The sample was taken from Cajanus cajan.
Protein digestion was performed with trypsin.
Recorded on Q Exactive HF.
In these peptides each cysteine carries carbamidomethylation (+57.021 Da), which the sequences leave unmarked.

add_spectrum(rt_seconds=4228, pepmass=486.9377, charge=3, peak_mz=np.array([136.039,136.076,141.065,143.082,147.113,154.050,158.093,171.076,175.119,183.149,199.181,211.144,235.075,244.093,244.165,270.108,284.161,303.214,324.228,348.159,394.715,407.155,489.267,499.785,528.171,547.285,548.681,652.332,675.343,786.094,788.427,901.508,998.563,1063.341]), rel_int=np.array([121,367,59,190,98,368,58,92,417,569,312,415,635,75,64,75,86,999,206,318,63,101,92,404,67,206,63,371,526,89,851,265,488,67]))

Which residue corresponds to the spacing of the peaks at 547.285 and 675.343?
Gap: 128.058 | Match: glutamine (Q) | Residue mass: 128.059

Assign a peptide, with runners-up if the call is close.
1. SM[Oxidation]LIPLLQEDKR, probability 0.99

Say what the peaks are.
y1-NH3	158.093
b2-CH4SO	171.076
y1	175.119
int. IP-CO	183.149
int. IP	211.144
b2	235.075
b3-CH4SO	284.161
y2	303.214
int. LIP	324.228
b3	348.159
y6²⁺	394.715
y8²⁺	499.785
y4	547.285
y5	675.343
y6	788.427
y7	901.508
y8	998.563

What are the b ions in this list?
b2 and b3.